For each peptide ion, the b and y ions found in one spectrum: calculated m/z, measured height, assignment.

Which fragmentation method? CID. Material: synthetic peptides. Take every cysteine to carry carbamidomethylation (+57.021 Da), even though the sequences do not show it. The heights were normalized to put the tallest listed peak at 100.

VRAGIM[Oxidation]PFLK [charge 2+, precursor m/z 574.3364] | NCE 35
249.163; 1 (b(5)²⁺)
256.177; 9 (b(2))
260.197; 23 (y(2))
322.681; 14 (b(6)²⁺)
326.180; 1 (y(5)²⁺)
327.214; 2 (b(3))
371.207; 22 (b(7)²⁺)
384.235; 2 (b(4))
407.265; 5 (y(3))
444.742; 55 (b(8)²⁺)
497.319; 28 (b(5))
501.284; 31 (b(9)²⁺)
504.318; 51 (y(4))
524.802; 6 (y(9)²⁺)
644.355; 100 (b(6))
651.353; 9 (y(5))
741.408; 1 (b(7))
764.438; 2 (y(6))
821.459; 4 (y(7))
888.476; 48 (b(8))
892.496; 22 (y(8))
1001.560; 81 (b(9))
1048.597; 1 (y(9))

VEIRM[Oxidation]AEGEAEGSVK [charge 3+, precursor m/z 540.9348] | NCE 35
229.118; 22 (b(2))
246.181; 1 (y(2))
249.655; 1 (b(4)²⁺)
260.142; 1 (y(5)²⁺)
295.661; 2 (y(6)²⁺)
323.173; 3 (b(5)²⁺)
333.213; 2 (y(3))
342.202; 3 (b(3))
358.692; 8 (b(6)²⁺)
360.182; 2 (y(7)²⁺)
388.693; 7 (y(8)²⁺)
390.235; 16 (y(4))
423.213; 28 (b(7)²⁺)
451.724; 12 (b(8)²⁺)
453.214; 3 (y(9)²⁺)
488.733; 3 (y(10)²⁺)
498.303; 5 (b(4))
516.245; 19 (b(9)²⁺)
519.277; 29 (y(5))
551.763; 9 (b(10)²⁺)
562.250; 1 (y(11)²⁺)
590.314; 44 (y(6))
616.285; 9 (b(11)²⁺)
640.301; 17 (y(12)²⁺)
644.796; 2 (b(12)²⁺)
645.339; 4 (b(5))
688.312; 19 (b(13)²⁺)
696.843; 100 (y(13)²⁺)
716.376; 8 (b(6))
719.357; 11 (y(7))
737.846; 3 (b(14)²⁺)
761.364; 37 (y(14)²⁺)
776.378; 55 (y(8))
845.419; 15 (b(7))
902.440; 4 (b(8))
905.421; 6 (y(9))
976.458; 1 (y(10))
1031.483; 2 (b(9))
1102.520; 1 (b(10))

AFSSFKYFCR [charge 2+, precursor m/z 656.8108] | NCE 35
219.113; 9 (b(2))
306.145; 4 (b(3))
335.150; 6 (y(2))
387.192; 4 (y(5)²⁺)
393.177; 4 (b(4))
416.205; 1 (b(7)²⁺)
460.726; 7 (y(6)²⁺)
482.218; 38 (y(3))
489.740; 1 (b(8)²⁺)
504.242; 20 (y(7)²⁺)
540.245; 5 (b(5))
547.758; 100 (y(8)²⁺)
621.292; 34 (y(9)²⁺)
645.281; 97 (y(4))
668.340; 2 (b(6))
773.376; 62 (y(5))
831.404; 13 (b(7))
920.445; 33 (y(6))
978.472; 4 (b(8))
1007.477; 19 (y(7))
1094.509; 33 (y(8))
1138.503; 4 (b(9))
1241.577; 1 (y(9))

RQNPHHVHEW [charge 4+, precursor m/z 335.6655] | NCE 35
200.109; 2 (b(3)²⁺)
205.097; 11 (y(1))
211.779; 2 (b(5)³⁺)
236.103; 5 (y(3)²⁺)
285.167; 25 (b(2))
314.484; 76 (y(7)³⁺)
317.164; 14 (b(5)²⁺)
336.174; 2 (b(8)³⁺)
379.188; 44 (b(9)³⁺)
385.694; 100 (b(6)²⁺)
399.210; 43 (b(3))
422.696; 13 (y(6)²⁺)
435.228; 10 (b(7)²⁺)
471.199; 57 (y(3))
471.222; 57 (y(7)²⁺)
568.279; 1 (b(9)²⁺)
570.267; 1 (y(4))
633.322; 4 (b(5))
707.326; 1 (y(5))

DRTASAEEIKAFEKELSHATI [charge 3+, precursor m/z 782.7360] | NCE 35
233.150; 2 (y(2))
266.130; 1 (b(5)²⁺)
272.135; 4 (b(2))
304.187; 5 (y(3))
321.184; 1 (y(6)²⁺)
366.170; 4 (b(7)²⁺)
373.183; 5 (b(3))
441.246; 11 (y(4))
444.220; 8 (b(4))
487.233; 5 (b(9)²⁺)
514.275; 5 (y(9)²⁺)
528.278; 13 (y(5))
531.252; 7 (b(5))
551.280; 10 (b(10)²⁺)
586.799; 27 (b(11)²⁺)
602.289; 17 (b(6))
623.327; 26 (y(11)²⁺)
641.362; 16 (y(6))
660.333; 48 (b(12)²⁺)
687.375; 36 (y(12)²⁺)
724.854; 66 (b(13)²⁺)
731.332; 31 (b(7))
743.917; 24 (y(13)²⁺)
788.902; 9 (b(14)²⁺)
808.438; 9 (y(14)²⁺)
853.423; 21 (b(15)²⁺)
860.374; 53 (b(8))
898.499; 19 (y(8))
908.478; 16 (y(16)²⁺)
909.965; 100 (b(16)²⁺)
953.481; 37 (b(17)²⁺)
973.458; 65 (b(9))
987.513; 19 (y(18)²⁺)
1022.011; 51 (b(18)²⁺)
1027.542; 19 (y(9))
1038.036; 7 (y(19)²⁺)
1057.529; 21 (b(19)²⁺)
1101.553; 17 (b(10))
1108.053; 30 (b(20)²⁺)
1172.591; 4 (b(11))
1174.610; 18 (y(10))
1245.647; 14 (y(11))
1319.659; 5 (b(12))
1373.742; 2 (y(12))
1448.702; 1 (b(13))
1576.797; 1 (b(14))

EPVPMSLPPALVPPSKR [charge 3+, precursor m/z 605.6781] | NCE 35
175.119; 1 (y(1))
227.103; 4 (b(2))
244.153; 3 (y(4)²⁺)
292.679; 5 (y(5)²⁺)
303.214; 1 (y(2))
326.171; 3 (b(3))
342.214; 3 (y(6)²⁺)
390.246; 2 (y(3))
423.224; 1 (b(4))
434.274; 2 (y(8)²⁺)
482.801; 4 (y(9)²⁺)
487.299; 2 (y(4))
531.327; 73 (y(10)²⁺)
554.264; 3 (b(5))
584.352; 18 (y(5))
587.869; 61 (y(11)²⁺)
631.385; 94 (y(12)²⁺)
641.296; 4 (b(6))
683.420; 5 (y(6))
696.905; 11 (y(13)²⁺)
745.432; 100 (y(14)²⁺)
754.380; 3 (b(7))
794.966; 16 (y(15)²⁺)
796.504; 2 (y(7))
820.958; 5 (b(16)²⁺)
843.492; 3 (y(16)²⁺)
851.433; 17 (b(8))
867.541; 1 (y(8))
948.486; 2 (b(9))
964.594; 2 (y(9))
1019.523; 1 (b(10))
1132.607; 1 (b(11))
1231.676; 1 (b(12))

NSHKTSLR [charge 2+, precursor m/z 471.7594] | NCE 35
175.119; 12 (y(1))
202.082; 2 (b(2))
234.122; 1 (b(4)²⁺)
238.645; 1 (y(4)²⁺)
284.646; 2 (b(5)²⁺)
288.203; 4 (y(2))
328.162; 1 (b(6)²⁺)
339.141; 10 (b(3))
371.222; 100 (y(6)²⁺)
375.235; 9 (y(3))
384.704; 2 (b(7)²⁺)
414.738; 20 (y(7)²⁺)
467.236; 1 (b(4))
476.283; 26 (y(4))
568.284; 3 (b(5))
604.378; 48 (y(5))
655.316; 2 (b(6))
741.437; 12 (y(6))
768.400; 6 (b(7))
828.469; 1 (y(7))